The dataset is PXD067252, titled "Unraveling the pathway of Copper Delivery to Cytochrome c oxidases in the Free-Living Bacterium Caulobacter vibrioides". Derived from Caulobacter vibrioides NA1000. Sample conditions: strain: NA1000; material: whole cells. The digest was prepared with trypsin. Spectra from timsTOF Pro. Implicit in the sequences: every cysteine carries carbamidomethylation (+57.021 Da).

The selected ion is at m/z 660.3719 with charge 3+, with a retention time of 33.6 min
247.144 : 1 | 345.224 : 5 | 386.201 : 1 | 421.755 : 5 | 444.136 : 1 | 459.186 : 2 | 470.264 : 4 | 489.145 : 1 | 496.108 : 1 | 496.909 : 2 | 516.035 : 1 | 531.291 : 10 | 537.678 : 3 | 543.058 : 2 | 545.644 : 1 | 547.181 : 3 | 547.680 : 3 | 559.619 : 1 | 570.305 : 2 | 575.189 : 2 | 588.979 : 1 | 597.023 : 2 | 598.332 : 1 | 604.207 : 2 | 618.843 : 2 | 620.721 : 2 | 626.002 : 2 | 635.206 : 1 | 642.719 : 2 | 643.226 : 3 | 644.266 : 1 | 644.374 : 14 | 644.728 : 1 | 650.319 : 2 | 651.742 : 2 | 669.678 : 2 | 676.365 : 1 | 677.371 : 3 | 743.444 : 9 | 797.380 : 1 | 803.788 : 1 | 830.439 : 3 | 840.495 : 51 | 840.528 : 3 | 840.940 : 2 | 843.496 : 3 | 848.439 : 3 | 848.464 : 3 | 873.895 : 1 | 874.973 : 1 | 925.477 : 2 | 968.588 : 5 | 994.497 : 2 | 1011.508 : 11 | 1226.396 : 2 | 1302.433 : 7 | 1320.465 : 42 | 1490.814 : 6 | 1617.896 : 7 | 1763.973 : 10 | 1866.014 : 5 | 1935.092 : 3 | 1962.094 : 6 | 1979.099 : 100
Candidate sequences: {"LTFKGEATYKPVLGEVAR": "99%"}
Modified residues: none
Formula: C91H147N23O26
Bond coverage: 9 of 17
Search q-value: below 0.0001
Source protein: Methionine import ATP-binding protein MetN (metN, Q9A502)
Residues: 259-276
Order not fixed by the main ion series: T2-F3, K4-E6, A7-Y9, G14-E15, V16-R18
Peak annotations: 345.224 is y3; 386.201 is int. KGEA; 531.291 is y5; 570.305 is b10++; 644.374 is y6; 676.365 is b6; 743.444 is y7; 830.439 is b8-H2O; 840.495 is y8; 968.588 is y9; 994.497 is b9-NH3; 1011.508 is b9; 1617.896 is y15; 1866.014 is y17; 1979.099 is prec